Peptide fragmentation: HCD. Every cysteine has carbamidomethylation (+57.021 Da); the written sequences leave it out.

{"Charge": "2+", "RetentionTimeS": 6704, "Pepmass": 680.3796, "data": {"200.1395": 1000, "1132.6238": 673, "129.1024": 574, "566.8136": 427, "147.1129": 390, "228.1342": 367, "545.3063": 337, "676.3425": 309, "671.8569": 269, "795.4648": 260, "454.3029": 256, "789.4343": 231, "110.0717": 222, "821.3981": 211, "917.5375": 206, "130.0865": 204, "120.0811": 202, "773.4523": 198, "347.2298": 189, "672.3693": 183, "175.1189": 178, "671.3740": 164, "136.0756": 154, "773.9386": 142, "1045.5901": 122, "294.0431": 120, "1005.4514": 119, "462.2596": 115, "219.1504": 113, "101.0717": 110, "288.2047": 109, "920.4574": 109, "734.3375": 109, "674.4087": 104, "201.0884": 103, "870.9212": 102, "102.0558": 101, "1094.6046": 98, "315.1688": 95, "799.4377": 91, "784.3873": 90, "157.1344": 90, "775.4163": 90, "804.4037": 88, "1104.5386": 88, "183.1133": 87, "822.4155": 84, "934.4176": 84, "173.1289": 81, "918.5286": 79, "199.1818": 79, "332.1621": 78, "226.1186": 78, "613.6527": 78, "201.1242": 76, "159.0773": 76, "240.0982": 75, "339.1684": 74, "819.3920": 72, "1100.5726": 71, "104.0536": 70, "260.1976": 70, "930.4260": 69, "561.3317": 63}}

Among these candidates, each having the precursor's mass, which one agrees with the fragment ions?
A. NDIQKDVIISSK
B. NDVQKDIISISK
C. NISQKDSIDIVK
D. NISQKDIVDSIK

Option D, NISQKDIVDSIK. How many b and y ions does each candidate match? 1 for A, 2 for B, 9 for C and 15 for D.

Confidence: 0.99
Peak identities: 101.07 is Imm-Q, 129.10 is y1-H2O, 130.09 is y1-NH3, 147.11 is y1, 173.13 is int IS-CO, 183.11 is int IS-H2O, 200.14 is a2, 201.12 is int IS, 228.13 is b2, 260.20 is y2, 315.17 is b3, 347.23 is y3, 462.26 is y4, 561.33 is y5, 566.81 is y10(2+), 671.37 is prec-H2O(2+), 671.86 is prec-NH3(2+), 674.41 is y6, 789.43 is y7, 799.44 is b7, 917.54 is y8, 1045.59 is y9, 1100.57 is b10, 1132.62 is y10